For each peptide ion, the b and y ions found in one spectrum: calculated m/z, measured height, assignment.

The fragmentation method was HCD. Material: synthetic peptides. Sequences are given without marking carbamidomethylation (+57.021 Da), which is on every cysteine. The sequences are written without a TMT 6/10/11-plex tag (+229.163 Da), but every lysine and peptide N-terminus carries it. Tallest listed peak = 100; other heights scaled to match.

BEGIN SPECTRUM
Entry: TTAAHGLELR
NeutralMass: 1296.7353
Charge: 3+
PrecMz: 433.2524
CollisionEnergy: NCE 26
175.119 / 12 "y1"
288.203 / 27 "y2"
331.218 / 2 "b1"
356.203 / 33 "b5²⁺"
362.709 / 50 "y6²⁺"
384.714 / 29 "b6²⁺"
398.227 / 6 "y7²⁺"
417.246 / 10 "y3"
432.266 / 4 "b2"
441.256 / 8 "b7²⁺"
484.270 / 4 "y9²⁺"
503.303 / 27 "b3"
505.777 / 26 "b8²⁺"
530.330 / 16 "y4"
562.319 / 4 "b9²⁺"
574.340 / 100 "b4"
587.351 / 98 "y5"
724.410 / 9 "y6"
795.447 / 2 "y7"
END SPECTRUM

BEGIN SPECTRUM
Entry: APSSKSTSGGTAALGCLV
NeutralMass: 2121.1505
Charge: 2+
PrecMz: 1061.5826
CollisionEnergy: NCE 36
231.170 / 7 "y2"
301.207 / 45 "b1"
391.201 / 2 "y3"
398.260 / 2 "b2"
485.292 / 3 "b3"
572.324 / 2 "b4"
631.361 / 6 "b9²⁺"
659.872 / 8 "b10²⁺"
710.396 / 40 "b11²⁺"
745.914 / 77 "b12²⁺"
781.433 / 100 "b13²⁺"
837.975 / 37 "b14²⁺"
866.486 / 29 "b15²⁺"
929.582 / 4 "b5"
946.501 / 21 "b16²⁺"
1003.043 / 4 "b17²⁺"
1016.614 / 2 "b6"
1117.662 / 2 "b7"
1204.694 / 2 "b8"
1318.737 / 2 "b10"
1419.784 / 4 "b11"
1490.822 / 5 "b12"
1561.859 / 4 "b13"
1731.964 / 2 "b15"
1821.958 / 2 "y17"
END SPECTRUM

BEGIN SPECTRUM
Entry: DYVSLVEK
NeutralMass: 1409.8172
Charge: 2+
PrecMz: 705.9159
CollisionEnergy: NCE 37
345.197 / 100 "b1"
376.276 / 78 "y1"
505.318 / 57 "y2"
508.260 / 64 "b2"
604.387 / 38 "y3"
607.329 / 53 "b3"
694.361 / 39 "b4"
717.471 / 21 "y4"
804.503 / 46 "y5"
807.445 / 33 "b5"
903.571 / 17 "y6"
906.513 / 24 "b6"
1035.556 / 8 "b7"
1066.635 / 5 "y7"
END SPECTRUM